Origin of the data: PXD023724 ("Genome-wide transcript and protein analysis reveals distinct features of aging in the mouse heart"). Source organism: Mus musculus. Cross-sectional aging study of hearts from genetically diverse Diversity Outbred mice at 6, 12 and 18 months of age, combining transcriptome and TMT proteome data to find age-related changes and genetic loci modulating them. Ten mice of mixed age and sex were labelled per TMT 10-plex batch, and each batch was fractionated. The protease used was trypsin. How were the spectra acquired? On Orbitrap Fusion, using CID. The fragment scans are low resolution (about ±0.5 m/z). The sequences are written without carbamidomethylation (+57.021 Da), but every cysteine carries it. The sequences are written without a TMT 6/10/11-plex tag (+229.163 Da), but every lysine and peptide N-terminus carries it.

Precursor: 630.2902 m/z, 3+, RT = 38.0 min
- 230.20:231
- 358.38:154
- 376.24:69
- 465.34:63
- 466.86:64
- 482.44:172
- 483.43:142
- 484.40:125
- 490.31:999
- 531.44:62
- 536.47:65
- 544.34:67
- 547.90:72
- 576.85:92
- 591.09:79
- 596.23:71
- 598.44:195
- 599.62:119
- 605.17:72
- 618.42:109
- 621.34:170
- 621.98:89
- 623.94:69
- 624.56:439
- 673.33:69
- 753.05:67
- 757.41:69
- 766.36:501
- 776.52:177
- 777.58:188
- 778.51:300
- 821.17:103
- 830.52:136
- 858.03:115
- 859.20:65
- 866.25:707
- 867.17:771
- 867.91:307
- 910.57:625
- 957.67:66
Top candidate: QWHNDCFNCK + a sodium ion in place of a proton (+21.982 Da) (site open)
Probability correct: 90%
Protein's organism: Mus musculus
Fragment matches:
- 766.36: y9++
- 624.56: parent-H2O+++
- 358.38: b1 or y1-H2O
- 547.90: y6++
- 376.24: y1
- 673.33: y8++
- 544.34: b2
- 957.67: y5
- 536.47: y2
- 466.86: b5++